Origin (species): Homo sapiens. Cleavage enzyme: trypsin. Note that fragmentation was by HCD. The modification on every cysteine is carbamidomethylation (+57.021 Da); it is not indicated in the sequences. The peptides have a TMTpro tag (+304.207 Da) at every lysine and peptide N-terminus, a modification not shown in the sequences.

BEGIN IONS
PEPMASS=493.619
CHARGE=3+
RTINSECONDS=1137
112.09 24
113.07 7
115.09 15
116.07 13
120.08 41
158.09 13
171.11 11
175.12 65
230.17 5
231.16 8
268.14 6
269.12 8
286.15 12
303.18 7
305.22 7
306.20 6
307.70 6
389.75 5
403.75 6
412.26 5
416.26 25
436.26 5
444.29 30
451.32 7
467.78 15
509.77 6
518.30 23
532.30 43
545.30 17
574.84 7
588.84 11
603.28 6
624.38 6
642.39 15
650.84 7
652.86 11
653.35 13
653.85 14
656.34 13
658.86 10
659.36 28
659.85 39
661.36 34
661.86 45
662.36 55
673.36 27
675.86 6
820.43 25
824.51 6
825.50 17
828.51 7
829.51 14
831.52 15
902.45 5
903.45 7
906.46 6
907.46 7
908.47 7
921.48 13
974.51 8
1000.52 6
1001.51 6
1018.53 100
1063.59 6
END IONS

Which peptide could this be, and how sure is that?
RPTFQELQR
Conf.: 0.99

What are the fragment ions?
175.12 = y1, 303.18 = y2, 416.26 = y3, 545.30 = y4, 673.36 = y5, 820.43 = y6, 921.48 = y7, 1018.53 = y8, 509.77 = y8++, 231.16 = b1++, 403.75 = b4++, 467.78 = b5++, 1063.59 = b6, 532.30 = b6++, 588.84 = b7++, 158.09 = y1-NH3, 286.15 = y2-NH3, 656.34 = y5-NH3, 1000.52 = y8-H2O, 1001.51 = y8-NH3, 642.39 = b3-NH3, 603.28 = internal-PTFQE, 112.09 = Imm-R-NH3, 120.08 = Imm-F, 305.22 = intact tag